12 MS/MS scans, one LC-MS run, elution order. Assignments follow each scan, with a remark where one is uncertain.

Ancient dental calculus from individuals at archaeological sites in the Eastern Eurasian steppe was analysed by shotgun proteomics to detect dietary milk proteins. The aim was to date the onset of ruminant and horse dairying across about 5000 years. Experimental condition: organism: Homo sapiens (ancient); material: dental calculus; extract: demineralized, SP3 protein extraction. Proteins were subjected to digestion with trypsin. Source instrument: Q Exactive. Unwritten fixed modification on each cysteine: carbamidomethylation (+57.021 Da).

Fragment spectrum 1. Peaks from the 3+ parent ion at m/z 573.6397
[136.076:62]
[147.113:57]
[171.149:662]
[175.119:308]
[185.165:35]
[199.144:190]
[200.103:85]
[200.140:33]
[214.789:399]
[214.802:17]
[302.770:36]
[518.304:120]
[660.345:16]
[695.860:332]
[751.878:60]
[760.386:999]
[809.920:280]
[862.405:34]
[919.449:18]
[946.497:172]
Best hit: VVEACERLGSVGSAKR selected as M+1 - 0.90
Elemental formula: C70H124N24O24S; Neutral mass: 1717.897 Da (M+1 peak)
Fragment assignments:
[136.076:62] [none]
[147.113:57] [none]
[171.149:662] [a2]
[175.119:308] [y1]
[185.165:35] [none]
[199.144:190] [b2]
[200.103:85] [none]
[200.140:33] [internal AK]
[214.789:399] [none]
[214.802:17] [none]
[302.770:36] [none]
[518.304:120] [y5]
[660.345:16] [y12(2+)]
[695.860:332] [y13(2+)]
[751.878:60] [y14-NH3(2+)]
[760.386:999] [y14(2+)]
[809.920:280] [y15(2+)]
[862.405:34] [none]
[919.449:18] [none]
[946.497:172] [none]

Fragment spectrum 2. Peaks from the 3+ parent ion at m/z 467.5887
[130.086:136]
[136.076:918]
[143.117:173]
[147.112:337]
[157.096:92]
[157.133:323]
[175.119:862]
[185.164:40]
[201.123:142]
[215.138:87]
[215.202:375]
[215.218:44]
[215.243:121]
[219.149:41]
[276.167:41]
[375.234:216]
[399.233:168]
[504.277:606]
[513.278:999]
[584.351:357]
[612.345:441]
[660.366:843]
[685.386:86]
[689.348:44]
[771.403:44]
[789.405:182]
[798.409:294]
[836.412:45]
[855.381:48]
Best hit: RIQ(deam)NVEGVEVTR - 0.85 or RIQN(deam)VEGVEVTR - 0.10
The fragments leave the site open.
Elemental formula: C58H101N19O21; Mass error: +1.7 ppm; Neutral mass: 1399.744 Da
Fragment assignments, assuming the first:
[130.086:136] [none]
[136.076:918] [none]
[143.117:173] [none]
[147.112:337] [none]
[157.096:92] [internal GV]
[157.133:323] [none]
[175.119:862] [y1]
[185.164:40] [none]
[201.123:142] [internal VT]
[215.138:87] [none]
[215.202:375] [none]
[215.218:44] [none]
[215.243:121] [none]
[219.149:41] [none]
[276.167:41] [y2]
[375.234:216] [y3]
[399.233:168] [b3]
[504.277:606] [y4]
[513.278:999] [b4]
[584.351:357] [a5]
[612.345:441] [b5]
[660.366:843] [y6]
[685.386:86] [none]
[689.348:44] [none]
[771.403:44] [y7-H2O]
[789.405:182] [y7]
[798.409:294] [b7]
[836.412:45] [none]
[855.381:48] [none]

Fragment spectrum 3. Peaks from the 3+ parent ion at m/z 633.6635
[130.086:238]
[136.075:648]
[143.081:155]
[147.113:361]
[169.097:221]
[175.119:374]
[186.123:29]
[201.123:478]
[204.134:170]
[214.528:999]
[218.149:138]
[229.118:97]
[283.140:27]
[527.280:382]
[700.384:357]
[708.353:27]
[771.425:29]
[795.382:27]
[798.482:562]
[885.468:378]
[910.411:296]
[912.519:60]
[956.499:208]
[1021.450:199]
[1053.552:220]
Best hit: no reliable match
Neutral mass: 1897.969 Da

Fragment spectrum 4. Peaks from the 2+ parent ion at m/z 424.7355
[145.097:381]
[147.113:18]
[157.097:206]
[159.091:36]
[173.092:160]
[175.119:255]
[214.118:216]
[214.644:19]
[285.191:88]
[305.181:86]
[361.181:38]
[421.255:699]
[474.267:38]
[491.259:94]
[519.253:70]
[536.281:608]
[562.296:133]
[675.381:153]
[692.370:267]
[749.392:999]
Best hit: TALAWSAK selected as M+1 - 0.90
Elemental formula: C39H62N10O11; Neutral mass: 847.456 Da (M+1 peak)
Fragment assignments:
[145.097:381] [a2]
[147.113:18] [y1]
[157.097:206] [none]
[159.091:36] [imm W]
[173.092:160] [b2]
[175.119:255] [none]
[214.118:216] [none]
[214.644:19] [none]
[285.191:88] [none]
[305.181:86] [y3]
[361.181:38] [none]
[421.255:699] [none]
[474.267:38] [none]
[491.259:94] [y4]
[519.253:70] [none]
[536.281:608] [none]
[562.296:133] [y5]
[675.381:153] [y6]
[692.370:267] [none]
[749.392:999] [none]

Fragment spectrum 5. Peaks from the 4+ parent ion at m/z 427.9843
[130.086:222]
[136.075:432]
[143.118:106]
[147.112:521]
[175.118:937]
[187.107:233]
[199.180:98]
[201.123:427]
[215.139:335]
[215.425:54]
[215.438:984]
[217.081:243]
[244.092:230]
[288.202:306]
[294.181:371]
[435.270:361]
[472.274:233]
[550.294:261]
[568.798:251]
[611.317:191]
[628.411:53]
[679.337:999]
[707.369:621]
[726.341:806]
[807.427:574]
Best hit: TKELTSELKEN(deam)FIR - 0.99
Elemental formula: C75H125N19O26; Mass error: +2.2 ppm; Neutral mass: 1707.908 Da
Fragment assignments:
[130.086:222] [none]
[136.075:432] [none]
[143.118:106] [none]
[147.112:521] [none]
[175.118:937] [y1]
[187.107:233] [none]
[199.180:98] [none]
[201.123:427] [none]
[215.139:335] [none]
[215.425:54] [none]
[215.438:984] [none]
[217.081:243] [none]
[244.092:230] [none]
[288.202:306] [y2]
[294.181:371] [none]
[435.270:361] [y3]
[472.274:233] [b4]
[550.294:261] [y4]
[568.798:251] [y9(2+)]
[611.317:191] [none]
[628.411:53] [none]
[679.337:999] [y5]
[707.369:621] [none]
[726.341:806] [none]
[807.427:574] [y6]

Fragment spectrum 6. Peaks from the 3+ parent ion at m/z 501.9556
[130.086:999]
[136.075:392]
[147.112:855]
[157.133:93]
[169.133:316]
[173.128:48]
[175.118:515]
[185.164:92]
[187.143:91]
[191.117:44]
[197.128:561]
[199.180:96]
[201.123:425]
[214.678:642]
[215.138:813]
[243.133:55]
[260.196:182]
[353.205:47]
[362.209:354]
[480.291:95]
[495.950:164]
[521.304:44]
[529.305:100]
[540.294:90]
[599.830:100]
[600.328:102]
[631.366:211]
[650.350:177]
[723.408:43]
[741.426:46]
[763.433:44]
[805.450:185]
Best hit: ELVRKDLQ(deam)NFLK - 0.90 or ELVRKDLQN(deam)FLK - 0.10
The fragments leave the site open.
Elemental formula: C68H114N18O20; Mass error: -0.5 ppm; Neutral mass: 1502.845 Da
Fragment assignments, assuming the first:
[130.086:999] [y1-NH3]
[136.075:392] [none]
[147.112:855] [y1]
[157.133:93] [none]
[169.133:316] [none]
[173.128:48] [none]
[175.118:515] [none]
[185.164:92] [none]
[187.143:91] [none]
[191.117:44] [none]
[197.128:561] [none]
[199.180:96] [none]
[201.123:425] [none]
[214.678:642] [none]
[215.138:813] [a2]
[243.133:55] [b2]
[260.196:182] [y2]
[353.205:47] [none]
[362.209:354] [b6-H2O(2+)]
[480.291:95] [b4-H2O]
[495.950:164] [precursor-H2O(3+)]
[521.304:44] [y4]
[529.305:100] [none]
[540.294:90] [b9-H2O(2+)]
[599.830:100] [none]
[600.328:102] [none]
[631.366:211] [y10(2+)]
[650.350:177] [y5]
[723.408:43] [b6-H2O]
[741.426:46] [b6]
[763.433:44] [y6]
[805.450:185] [none]

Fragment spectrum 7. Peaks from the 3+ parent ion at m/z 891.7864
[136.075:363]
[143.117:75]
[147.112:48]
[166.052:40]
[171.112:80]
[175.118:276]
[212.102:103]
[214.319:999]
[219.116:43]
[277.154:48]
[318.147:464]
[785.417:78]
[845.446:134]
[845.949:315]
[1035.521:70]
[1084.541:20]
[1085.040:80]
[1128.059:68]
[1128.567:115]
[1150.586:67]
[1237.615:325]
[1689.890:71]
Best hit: GLM(ox)VSVESYPNLKSNTNYLELQR selected as M+2 - 0.85
Elemental formula: C116H187N31O39S; Neutral mass: 2672.337 Da (M+2 peak)
Fragment assignments:
[136.075:363] [imm Y]
[143.117:75] [a2]
[147.112:48] [none]
[166.052:40] [none]
[171.112:80] [b2]
[175.118:276] [y1]
[212.102:103] [internal PN]
[214.319:999] [none]
[219.116:43] [none]
[277.154:48] [internal YL]
[318.147:464] [b3]
[785.417:78] [none]
[845.446:134] [y14(2+)]
[845.949:315] [y14(2+) M+1]
[1035.521:70] [none]
[1084.541:20] [y18(2+)]
[1085.040:80] [y18(2+) M+1]
[1128.059:68] [y19(2+)]
[1128.567:115] [y19(2+) M+1]
[1150.586:67] [y9]
[1237.615:325] [y10]
[1689.890:71] [y14]

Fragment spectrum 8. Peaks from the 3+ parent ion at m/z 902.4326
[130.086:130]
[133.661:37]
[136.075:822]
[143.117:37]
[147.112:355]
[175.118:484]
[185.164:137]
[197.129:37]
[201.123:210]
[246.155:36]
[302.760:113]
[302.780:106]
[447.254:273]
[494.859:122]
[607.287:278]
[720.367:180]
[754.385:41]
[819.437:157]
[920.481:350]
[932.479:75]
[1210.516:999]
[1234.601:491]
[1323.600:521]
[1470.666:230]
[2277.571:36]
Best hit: TTFREETETDLFGEQTVLCGGVSK selected as M+1 - 0.90
Elemental formula: C115H182N30O43S; Neutral mass: 2704.276 Da (M+1 peak)
Fragment assignments:
[130.086:130] [y1-NH3]
[133.661:37] [none]
[136.075:822] [none]
[143.117:37] [none]
[147.112:355] [y1]
[175.118:484] [none]
[185.164:137] [none]
[197.129:37] [none]
[201.123:210] [internal TV]
[246.155:36] [none]
[302.760:113] [none]
[302.780:106] [none]
[447.254:273] [y5]
[494.859:122] [none]
[607.287:278] [y6]
[720.367:180] [y7]
[754.385:41] [none]
[819.437:157] [y8]
[920.481:350] [y9]
[932.479:75] [none]
[1210.516:999] [b10]
[1234.601:491] [y12]
[1323.600:521] [b11]
[1470.666:230] [b12]
[2277.571:36] [none]

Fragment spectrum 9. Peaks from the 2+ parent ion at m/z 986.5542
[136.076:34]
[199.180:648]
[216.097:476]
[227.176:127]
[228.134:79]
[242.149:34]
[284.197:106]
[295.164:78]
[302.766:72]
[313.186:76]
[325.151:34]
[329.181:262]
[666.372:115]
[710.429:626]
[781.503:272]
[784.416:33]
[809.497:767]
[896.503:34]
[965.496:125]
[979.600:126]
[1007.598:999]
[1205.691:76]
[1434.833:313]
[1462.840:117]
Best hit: LIGAAQRVPTPTGSLTNLY - 0.90
Elemental formula: C88H146N24O27; Mass error: +7.6 ppm; Neutral mass: 1971.094 Da
Fragment assignments:
[136.076:34] [imm Y]
[199.180:648] [a2]
[216.097:476] [internal TN]
[227.176:127] [b2]
[228.134:79] [internal NL]
[242.149:34] [internal IGA]
[284.197:106] [b3]
[295.164:78] [y2]
[302.766:72] [none]
[313.186:76] [internal IGAA]
[325.151:34] [none]
[329.181:262] [internal LTN]
[666.372:115] [b14-H2O(2+)]
[710.429:626] [b7]
[781.503:272] [a8]
[784.416:33] [none]
[809.497:767] [b8]
[896.503:34] [none]
[965.496:125] [y9]
[979.600:126] [a10]
[1007.598:999] [b10]
[1205.691:76] [b12]
[1434.833:313] [a15]
[1462.840:117] [b15]

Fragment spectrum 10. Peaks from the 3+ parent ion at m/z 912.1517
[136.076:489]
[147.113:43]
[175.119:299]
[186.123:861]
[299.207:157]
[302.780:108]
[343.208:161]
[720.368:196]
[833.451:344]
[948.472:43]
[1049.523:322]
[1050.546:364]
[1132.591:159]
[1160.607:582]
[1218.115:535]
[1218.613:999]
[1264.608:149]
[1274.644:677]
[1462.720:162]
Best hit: GKLDGYALRVPTPTGSATDLTFEAPR selected as M+1 - 0.90
Elemental formula: C121H193N33O39; Neutral mass: 2733.433 Da (M+1 peak)
Fragment assignments:
[136.076:489] [imm Y]
[147.113:43] [none]
[175.119:299] [y1]
[186.123:861] [b2]
[299.207:157] [b3]
[302.780:108] [none]
[343.208:161] [y3]
[720.368:196] [y6]
[833.451:344] [y7]
[948.472:43] [y8]
[1049.523:322] [y9]
[1050.546:364] [y20(2+)]
[1132.591:159] [none]
[1160.607:582] [y22(2+)]
[1218.115:535] [y23(2+)]
[1218.613:999] [y23(2+) M+1]
[1264.608:149] [y12]
[1274.644:677] [y24(2+)]
[1462.720:162] [y14]

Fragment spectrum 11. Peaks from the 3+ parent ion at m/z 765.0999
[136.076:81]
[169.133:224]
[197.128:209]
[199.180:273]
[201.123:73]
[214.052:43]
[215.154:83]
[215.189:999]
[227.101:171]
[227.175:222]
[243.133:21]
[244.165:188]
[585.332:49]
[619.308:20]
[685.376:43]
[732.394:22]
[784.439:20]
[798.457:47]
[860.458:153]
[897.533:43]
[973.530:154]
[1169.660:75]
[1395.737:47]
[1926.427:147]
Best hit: IILESIEVPEPVIQLM(ox)VEPK selected as M+1 - 0.90
Elemental formula: C105H178N22O32S; Neutral mass: 2292.278 Da (M+1 peak)
Fragment assignments:
[136.076:81] [none]
[169.133:224] [none]
[197.128:209] [none]
[199.180:273] [a2]
[201.123:73] [none]
[214.052:43] [none]
[215.154:83] [none]
[215.189:999] [none]
[227.101:171] [none]
[227.175:222] [b2]
[243.133:21] [none]
[244.165:188] [y2]
[585.332:49] [y10(2+)]
[619.308:20] [y5]
[685.376:43] [none]
[732.394:22] [y6]
[784.439:20] [none]
[798.457:47] [b7]
[860.458:153] [y7]
[897.533:43] [b8]
[973.530:154] [y8]
[1169.660:75] [y10]
[1395.737:47] [y12]
[1926.427:147] [none]

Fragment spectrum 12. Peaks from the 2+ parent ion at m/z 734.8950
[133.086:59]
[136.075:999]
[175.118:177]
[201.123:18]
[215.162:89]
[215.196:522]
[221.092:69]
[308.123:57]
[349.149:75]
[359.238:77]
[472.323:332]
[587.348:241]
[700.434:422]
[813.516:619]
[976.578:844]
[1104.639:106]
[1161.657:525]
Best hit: SGYGQYLLN(deam)LLAR - 0.99
Elemental formula: C67H105N17O20; Mass error: +2.2 ppm; Neutral mass: 1467.775 Da
Fragment assignments:
[133.086:59] [none]
[136.075:999] [imm Y]
[175.118:177] [y1]
[201.123:18] [none]
[215.162:89] [none]
[215.196:522] [none]
[221.092:69] [internal GY]
[308.123:57] [b3]
[349.149:75] [internal YGQ]
[359.238:77] [y3]
[472.323:332] [y4]
[587.348:241] [y5]
[700.434:422] [y6]
[813.516:619] [y7]
[976.578:844] [y8]
[1104.639:106] [y9]
[1161.657:525] [y10]